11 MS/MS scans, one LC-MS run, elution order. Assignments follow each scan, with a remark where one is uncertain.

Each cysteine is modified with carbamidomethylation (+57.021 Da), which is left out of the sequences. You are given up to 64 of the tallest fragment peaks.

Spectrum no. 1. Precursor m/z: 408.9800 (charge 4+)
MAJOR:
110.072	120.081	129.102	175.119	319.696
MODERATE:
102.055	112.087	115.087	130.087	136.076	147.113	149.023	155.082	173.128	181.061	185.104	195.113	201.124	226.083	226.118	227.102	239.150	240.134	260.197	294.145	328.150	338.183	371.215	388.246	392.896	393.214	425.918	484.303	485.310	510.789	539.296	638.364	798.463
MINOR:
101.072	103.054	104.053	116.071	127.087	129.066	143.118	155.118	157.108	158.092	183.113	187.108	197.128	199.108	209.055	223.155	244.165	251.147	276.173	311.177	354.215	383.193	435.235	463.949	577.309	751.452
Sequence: EN(+0.98)LVRPGIDHLGRR
Estimated probability: 0.65
Alternatives: ENLVRPGIDHLGRR isolated at M+1 (prob. 0.25)
A deamidated peptide is hard to tell from a heavier isotope of the unmodified one.
Peak labels, assuming the first: y(1) = 175.12 | y(3) = 388.25 | y(3)^3 = 130.09 | y(5)^2 = 319.70 | y(9)^2 = 510.79 | y(10)^3 = 392.90 | y(11)^3 = 425.92 | y(1)-H2O = 157.11 | y(1)-NH3 = 158.09 | y(3)-NH3 = 371.22 | y(4)-NH3 = 484.30 | a(1) = 102.06 | internal-PGID = 383.19 | immonium H = 110.07 | immonium R-NH3 = 112.09

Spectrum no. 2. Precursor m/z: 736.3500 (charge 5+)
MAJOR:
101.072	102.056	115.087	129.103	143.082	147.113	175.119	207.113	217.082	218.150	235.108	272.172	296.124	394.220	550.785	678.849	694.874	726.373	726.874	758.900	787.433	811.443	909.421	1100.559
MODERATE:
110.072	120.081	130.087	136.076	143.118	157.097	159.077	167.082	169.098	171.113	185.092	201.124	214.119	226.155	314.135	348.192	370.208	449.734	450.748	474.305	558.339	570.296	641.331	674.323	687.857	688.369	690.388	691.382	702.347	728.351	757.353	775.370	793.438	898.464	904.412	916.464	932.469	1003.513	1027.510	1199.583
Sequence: AAASQ(+0.98)GAEKTVSEVSEQPKETSMTEPSEPGSKAEAK
Estimated probability: 0.35
Alternatives: AAASQGAEKTVSEVSEQ(+0.98)PKETSMTEPSEPGSKAEAK (prob. 0.35); AAASQGAEKTVSEVSEQPKETSMTEPSEPGSKAEAK isolated at M+1 (prob. 0.15)
Peak labels, assuming the first: y(1) = 147.11 | y(2) = 218.15 | y(8) = 787.43 | y(8)^2 = 394.22 | y(10) = 1003.51 | y(11) = 1100.56 | y(11)^2 = 550.79 | b(2) = 143.08 | b(3) = 214.12 | y(1)-H2O = 129.10 | y(1)-NH3 = 130.09 | y(2)-NH3 = 201.12 | y(9)-H2O = 898.46 | y(9)-H2O^2 = 449.73 | a(2) = 115.09 | internal-EPS-H2O = 296.12 | internal-EPS = 314.14 | internal-PGSK = 370.21 | internal-PKETSM = 674.32 | immonium Q = 101.07 | immonium E = 102.06

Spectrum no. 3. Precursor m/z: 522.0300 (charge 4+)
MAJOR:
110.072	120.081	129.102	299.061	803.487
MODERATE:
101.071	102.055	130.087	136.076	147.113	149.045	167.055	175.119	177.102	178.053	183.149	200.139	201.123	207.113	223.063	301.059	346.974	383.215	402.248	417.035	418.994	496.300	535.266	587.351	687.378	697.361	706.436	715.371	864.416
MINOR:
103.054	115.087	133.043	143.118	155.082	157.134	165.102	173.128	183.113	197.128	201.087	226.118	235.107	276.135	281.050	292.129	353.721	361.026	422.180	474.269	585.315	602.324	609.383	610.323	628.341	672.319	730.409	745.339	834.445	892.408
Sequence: RPVTSSSFSGFQPPLLAHR isolated at M+1
Estimated probability: 0.80
Alternatives: RPVTSSSFSGFQ(+0.98)PPLLAHR (prob. 0.10)
A deamidated peptide is hard to tell from a heavier isotope of the unmodified one.
Peak labels, assuming the first: y(1) = 175.12 | y(3) = 383.22 | y(4) = 496.30 | y(5) = 609.38 | y(6) = 706.44 | y(6)^2 = 353.72 | y(7) = 803.49 | y(7)^2 = 402.25 | b(6) = 628.34 | b(7) = 715.37 | b(7)-H2O = 697.36 | a(7) = 687.38 | internal-VT-CO = 173.13 | internal-VT-H2O = 183.11 | internal-PV = 197.13 | internal-VT = 201.12 | internal-SF-CO = 207.11 | internal-QP = 226.12 | internal-SF = 235.11 | internal-FQ = 276.14 | internal-FSG = 292.13 | immonium Q = 101.07 | immonium H = 110.07 | immonium F = 120.08

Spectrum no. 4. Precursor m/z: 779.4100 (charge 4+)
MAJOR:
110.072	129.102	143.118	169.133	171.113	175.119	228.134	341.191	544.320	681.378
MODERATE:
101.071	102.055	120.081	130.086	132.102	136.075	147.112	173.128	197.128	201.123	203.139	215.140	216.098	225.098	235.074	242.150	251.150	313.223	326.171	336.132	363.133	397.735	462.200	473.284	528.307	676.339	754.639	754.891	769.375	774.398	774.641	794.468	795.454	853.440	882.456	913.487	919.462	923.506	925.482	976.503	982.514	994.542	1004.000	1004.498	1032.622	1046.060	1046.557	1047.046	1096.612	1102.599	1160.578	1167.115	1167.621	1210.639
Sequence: VAGIESHSELQISRQQNELAELHANLAR isolated at M+1
Estimated probability: 0.90
PTMs: none
Molecular formula: C131H217N43O45
Monoisotopic mass: 3112.6014 Da
Backbone bonds with an ion: 17 of 27
Peak labels: y(1) = 175.12 | y(4) = 473.28 | y(5) = 544.32 | y(6) = 681.38 | y(6)^2 = 341.19 | y(7) = 794.47 | y(7)^2 = 397.74 | y(8) = 923.51 | y(9) = 994.54 | y(16)^2 = 925.48 | y(18)^2 = 1046.06 | y(19)^2 = 1102.60 | y(20)^2 = 1167.12 | y(21)^2 = 1210.64 | b(2) = 171.11 | b(3) = 228.13 | b(13)^2 = 676.34 | b(16)^2 = 882.46 | b(18)^2 = 1004.00 | b(21)^2 = 1160.58 | a(2) = 143.12 | internal-IS-CO = 173.13 | internal-IS = 201.12 | internal-SH = 225.10 | internal-LQ = 242.15 | internal-LH = 251.15 | immonium Q = 101.07 | immonium E = 102.06 | immonium H = 110.07 | b(18)^2 13C = 1004.50 | y(18)^2 13C = 1046.56 | y(20)^2 13C = 1167.62

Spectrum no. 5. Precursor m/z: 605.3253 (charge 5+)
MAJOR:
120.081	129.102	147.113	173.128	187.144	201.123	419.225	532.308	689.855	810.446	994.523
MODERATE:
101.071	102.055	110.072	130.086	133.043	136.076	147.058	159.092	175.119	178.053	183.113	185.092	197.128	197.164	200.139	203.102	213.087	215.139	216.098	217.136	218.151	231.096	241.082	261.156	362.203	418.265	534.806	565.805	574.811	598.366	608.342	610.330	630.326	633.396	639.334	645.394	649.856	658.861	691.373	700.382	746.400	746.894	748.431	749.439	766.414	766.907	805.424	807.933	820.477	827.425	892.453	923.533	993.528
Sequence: KLLEDRIAEFTTNLTEEEEKSKSLAK
Estimated probability: 0.90
PTMs: none
Molecular formula: C131H220N34O47
Monoisotopic mass: 3021.5870 Da
Mass error: +1.0 ppm
Backbone bonds with an ion: 11 of 25
Peak labels: y(1) = 147.11 | y(2) = 218.15 | y(4) = 418.27 | y(6) = 633.40 | y(10)^2 = 574.81 | y(11)^2 = 639.33 | y(12)^2 = 689.86 | y(13)^2 = 746.40 | b(9)^2 = 534.81 | b(10)^2 = 608.34 | b(11)^2 = 658.86 | b(13)^2 = 766.41 | y(1)-H2O = 129.10 | y(1)-NH3 = 130.09 | y(2)-H2O = 200.14 | y(2)-NH3 = 201.12 | y(10)-H2O^2 = 565.81 | y(11)-H2O^2 = 630.33 | b(11)-H2O^2 = 649.86 | b(12)-H2O^2 = 700.38 | b(17)-H2O^2 = 993.53 | immonium E = 102.06 | immonium F = 120.08
Apparently also in the isolation window: SLLRQPDISCILGTGGK, 3+, precursor 605.66. Ions: y(3) = 261.16 | y(4) = 362.20 | y(5) = 419.23 | y(6) = 532.31 | b(5) = 598.37 | y(7) = 645.39 | y(8) = 805.42 | b(7) = 810.45 | y(9) = 892.45 | b(8) = 923.53

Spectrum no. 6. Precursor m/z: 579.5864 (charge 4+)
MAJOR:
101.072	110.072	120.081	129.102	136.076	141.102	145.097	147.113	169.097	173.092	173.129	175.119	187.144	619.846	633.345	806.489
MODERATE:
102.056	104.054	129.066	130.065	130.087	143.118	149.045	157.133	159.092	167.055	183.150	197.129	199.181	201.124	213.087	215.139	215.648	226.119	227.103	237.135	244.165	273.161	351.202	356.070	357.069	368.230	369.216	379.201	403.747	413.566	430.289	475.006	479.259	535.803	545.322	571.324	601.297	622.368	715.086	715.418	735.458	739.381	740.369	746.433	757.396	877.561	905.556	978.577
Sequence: TAPARVPTLAVPAISLPDDVRR
Estimated probability: 0.90
PTMs: none
Molecular formula: C102H175N31O30
Monoisotopic mass: 2314.3121 Da
Mass error: +1.9 ppm
Backbone bonds with an ion: 10 of 21
Peak labels: y(1) = 175.12 | y(3) = 430.29 | y(3)^2 = 215.65 | y(4) = 545.32 | y(4)^2 = 273.16 | y(6) = 757.40 | y(6)^2 = 379.20 | y(8)^2 = 479.26 | y(9)^2 = 535.80 | y(10)^2 = 571.32 | y(11)^2 = 619.85 | y(11)^3 = 413.57 | y(20)^3 = 715.09 | b(2) = 173.09 | b(10) = 978.58 | y(6)-H2O = 739.38 | y(6)-NH3 = 740.37 | a(2) = 145.10 | internal-PAIS = 369.22 | internal-PARVPT = 622.37 | y(20)^3 13C = 715.42

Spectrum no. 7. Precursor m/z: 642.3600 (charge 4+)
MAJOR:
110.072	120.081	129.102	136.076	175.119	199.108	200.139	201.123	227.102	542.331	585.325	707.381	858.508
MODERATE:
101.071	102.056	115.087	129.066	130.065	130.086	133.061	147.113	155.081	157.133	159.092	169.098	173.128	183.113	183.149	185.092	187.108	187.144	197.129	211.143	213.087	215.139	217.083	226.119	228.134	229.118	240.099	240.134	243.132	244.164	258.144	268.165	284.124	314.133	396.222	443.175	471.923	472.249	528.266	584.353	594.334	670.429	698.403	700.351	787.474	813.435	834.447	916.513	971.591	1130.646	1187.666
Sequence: DIKEVDILNLPESELSTKPGLQK
Estimated probability: 0.90
PTMs: none
Molecular formula: C113H192N28O39
Monoisotopic mass: 2565.3901 Da
Mass error: +8.1 ppm
Backbone bonds with an ion: 11 of 22
Peak labels: y(1) = 147.11 | y(5) = 542.33 | y(6) = 670.43 | y(8) = 858.51 | y(9) = 971.59 | y(11) = 1187.67 | y(11)^2 = 594.33 | y(13)^2 = 707.38 | y(13)^3 = 471.92 | b(2) = 229.12 | b(5) = 585.33 | b(6) = 700.35 | b(7) = 813.44 | y(1)-H2O = 129.10 | y(1)-NH3 = 130.09 | y(2)-NH3 = 258.14 | a(2) = 201.12 | internal-PGL = 268.17 | internal-PES = 314.13 | internal-PGLQ = 396.22 | internal-PESE = 443.18 | immonium Q = 101.07 | immonium E = 102.06

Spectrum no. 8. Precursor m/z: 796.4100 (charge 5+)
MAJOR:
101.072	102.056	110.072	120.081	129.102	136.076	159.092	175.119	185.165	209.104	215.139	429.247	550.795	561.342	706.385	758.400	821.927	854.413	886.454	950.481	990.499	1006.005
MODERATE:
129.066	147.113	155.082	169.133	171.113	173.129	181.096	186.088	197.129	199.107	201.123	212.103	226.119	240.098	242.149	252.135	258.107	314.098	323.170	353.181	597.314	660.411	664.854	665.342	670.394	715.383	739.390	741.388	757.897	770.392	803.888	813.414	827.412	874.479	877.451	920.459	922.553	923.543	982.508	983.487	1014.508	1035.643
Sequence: AHAFAVQQKEQELQQTLQQEQSVLDQLRGEAEAAR
Estimated probability: 0.90
PTMs: none
Molecular formula: C168H273N53O59
Monoisotopic mass: 3976.9991 Da
Mass error: +3.6 ppm
Backbone bonds with an ion: 10 of 34
Peak labels: y(1) = 175.12 | y(10)^2 = 550.80 | y(12)^2 = 664.85 | y(14)^2 = 757.90 | y(15)^2 = 821.93 | y(16)^2 = 886.45 | y(17)^2 = 950.48 | y(18)^2 = 1014.51 | b(2) = 209.10 | b(6) = 597.31 | y(15)-NH3^2 = 813.41 | y(16)-H2O^2 = 877.45 | y(18)-NH3^2 = 1006.01 | internal-GEA-H2O = 240.10 | internal-GEA = 258.11 | immonium Q = 101.07 | immonium E = 102.06 | immonium H = 110.07 | immonium F = 120.08 | y(14)^2 13C = 758.40

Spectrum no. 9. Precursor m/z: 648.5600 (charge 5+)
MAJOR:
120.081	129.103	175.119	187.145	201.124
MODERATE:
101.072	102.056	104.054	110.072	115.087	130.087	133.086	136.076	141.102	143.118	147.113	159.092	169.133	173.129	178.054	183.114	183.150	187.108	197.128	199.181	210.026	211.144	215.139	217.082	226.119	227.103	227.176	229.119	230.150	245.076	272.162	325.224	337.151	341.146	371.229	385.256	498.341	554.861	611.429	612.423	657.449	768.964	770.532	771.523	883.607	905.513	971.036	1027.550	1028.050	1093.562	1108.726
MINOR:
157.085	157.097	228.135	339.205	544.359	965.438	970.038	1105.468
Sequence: TIGVITKLDLMDEGTDARDVLENKLLPLR
Estimated probability: 0.90
PTMs: none
Molecular formula: C141H244N38O46S
Monoisotopic mass: 3237.7643 Da
Mass error: -0.2 ppm
Backbone bonds with an ion: 11 of 28
Peak labels: y(1) = 175.12 | y(3) = 385.26 | y(4) = 498.34 | y(5) = 611.43 | y(13)^2 = 768.96 | y(16)^2 = 905.51 | y(17)^2 = 970.04 | y(18)^2 = 1027.55 | b(2) = 215.14 | b(3) = 272.16 | b(4) = 371.23 | b(2)-H2O = 197.13 | a(2) = 187.15 | immonium E = 102.06 | immonium M = 104.05 | y(18)^2 13C = 1028.05

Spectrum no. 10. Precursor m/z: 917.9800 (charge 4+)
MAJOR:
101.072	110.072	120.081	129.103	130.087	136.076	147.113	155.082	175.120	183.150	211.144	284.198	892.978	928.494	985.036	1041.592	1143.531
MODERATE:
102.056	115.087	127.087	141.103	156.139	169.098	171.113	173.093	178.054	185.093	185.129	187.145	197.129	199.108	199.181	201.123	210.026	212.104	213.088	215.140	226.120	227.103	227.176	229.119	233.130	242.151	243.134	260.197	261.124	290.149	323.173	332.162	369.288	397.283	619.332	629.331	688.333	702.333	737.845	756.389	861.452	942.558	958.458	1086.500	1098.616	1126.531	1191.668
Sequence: IDRIEESDQGPYAIILAPTRELAQQIEEETIK
Estimated probability: 0.90
PTMs: none
Molecular formula: C160H262N42O56
Monoisotopic mass: 3667.8945 Da
Mass error: -1.0 ppm
Backbone bonds with an ion: 14 of 31
Peak labels: y(1) = 147.11 | y(2) = 260.20 | y(5) = 619.33 | y(7) = 861.45 | y(15)^2 = 892.98 | y(16)^2 = 928.49 | y(17)^2 = 985.04 | b(2) = 229.12 | b(6) = 756.39 | b(8) = 958.46 | b(9) = 1086.50 | b(10) = 1143.53 | b(12)^2 = 702.33 | b(13)^2 = 737.85 | y(1)-H2O = 129.10 | y(1)-NH3 = 130.09 | a(2) = 201.12 | internal-PYA = 332.16 | immonium Q = 101.07 | immonium E = 102.06 | immonium Y = 136.08

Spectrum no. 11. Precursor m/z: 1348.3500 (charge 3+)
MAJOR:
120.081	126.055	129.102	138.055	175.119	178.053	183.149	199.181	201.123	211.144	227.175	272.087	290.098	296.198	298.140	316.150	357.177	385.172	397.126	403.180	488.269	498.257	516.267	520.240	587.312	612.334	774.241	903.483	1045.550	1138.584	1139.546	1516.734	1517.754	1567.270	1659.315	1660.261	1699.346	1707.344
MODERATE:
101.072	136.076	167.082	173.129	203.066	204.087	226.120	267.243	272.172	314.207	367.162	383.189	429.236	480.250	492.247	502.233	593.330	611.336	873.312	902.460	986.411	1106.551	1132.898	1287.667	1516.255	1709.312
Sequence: LLSDSLPPSTGTFQEAQSRLN(+0.98)EAAAGLNQAATELVQASR
Estimated probability: 0.40
Alternatives: LLSDSLPPSTGTFQEAQ(+0.98)SRLNEAAAGLNQAATELVQASR (prob. 0.20); LLSDSLPPSTGTFQ(+0.98)EAQSRLNEAAAGLNQAATELVQASR (prob. 0.20)
Localization is not certain.
Peak labels, assuming the first: y(1) = 175.12 | y(8) = 903.48 | y(10) = 1045.55 | y(11)^2 = 587.31 | y(12) = 1287.67 | y(29)^2 = 1516.73 | y(30)^2 = 1567.27 | y(32)^2 = 1659.32 | b(2) = 227.18 | b(3) = 314.21 | b(4) = 429.24 | b(5) = 516.27 | y(33)-NH3^2 = 1699.35 | b(3)-H2O = 296.20 | b(5)-H2O = 498.26 | b(6)-H2O = 611.34 | a(2) = 199.18 | a(5) = 488.27 | internal-SDS-H2O = 272.09 | internal-SDS = 290.10 | internal-LSD-H2O = 298.14 | internal-LSD = 316.15 | internal-PPST = 383.19 | internal-LSDS = 403.18 | immonium Q = 101.07 | immonium F = 120.08

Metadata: Material from Homo sapiens was analysed. Experimental condition: material: peripheral blood mononuclear cells; treatment: inflammatory stimulation plus dexamethasone; extract: nuclear proteins; method: Q Exactive LC-MS/MS. The digest was prepared with trypsin. Ion dissociation was performed by HCD.